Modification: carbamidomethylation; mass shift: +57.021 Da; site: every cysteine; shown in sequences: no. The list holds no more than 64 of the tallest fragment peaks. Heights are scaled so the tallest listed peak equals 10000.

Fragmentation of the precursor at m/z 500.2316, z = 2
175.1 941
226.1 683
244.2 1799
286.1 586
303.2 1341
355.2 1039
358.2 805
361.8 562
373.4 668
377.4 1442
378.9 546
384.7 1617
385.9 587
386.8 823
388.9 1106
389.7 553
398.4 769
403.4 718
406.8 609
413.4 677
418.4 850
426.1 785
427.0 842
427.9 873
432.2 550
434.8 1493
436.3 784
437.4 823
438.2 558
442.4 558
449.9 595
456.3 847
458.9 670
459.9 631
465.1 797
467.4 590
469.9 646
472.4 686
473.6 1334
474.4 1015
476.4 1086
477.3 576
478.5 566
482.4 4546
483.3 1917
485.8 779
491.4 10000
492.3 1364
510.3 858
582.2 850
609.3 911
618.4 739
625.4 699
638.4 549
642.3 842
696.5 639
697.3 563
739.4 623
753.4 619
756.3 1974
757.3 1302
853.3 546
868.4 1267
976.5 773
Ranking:
1) MDDKHEPK	near certain, 99%
Precursor error: -0.5 ppm | Matched intensity: 36% | Cleavages seen: 7 of 7 | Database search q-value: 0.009 | Neutral mass: 998.449 Da
Ions assigned: 226.1 (y2-H2O), 244.2 (y2), 355.2 (y3-H2O), 373.4 (y3), 377.4 (y6^2+), 434.8 (y7^2+), 491.4 (precursor-H2O^2+), 510.3 (y4), 609.3 (b5-H2O), 638.4 (y5), 739.4 (b6-NH3), 753.4 (y6), 756.3 (b6), 853.3 (b7), 868.4 (y7)

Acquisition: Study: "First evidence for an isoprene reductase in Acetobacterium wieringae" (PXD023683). Sample details: organism: enrichment culture (Acetobacterium wieringae and Comamonas sp.); material: cells; medium: H2/bicarbonate minimal medium; treatment: isoprene; time: 10 days. Digestion protease: trypsin. The instrument in this experiment was Orbitrap Fusion Lumos; ions were fragmented by HCD. Fragment tolerance: 0.5 m/z.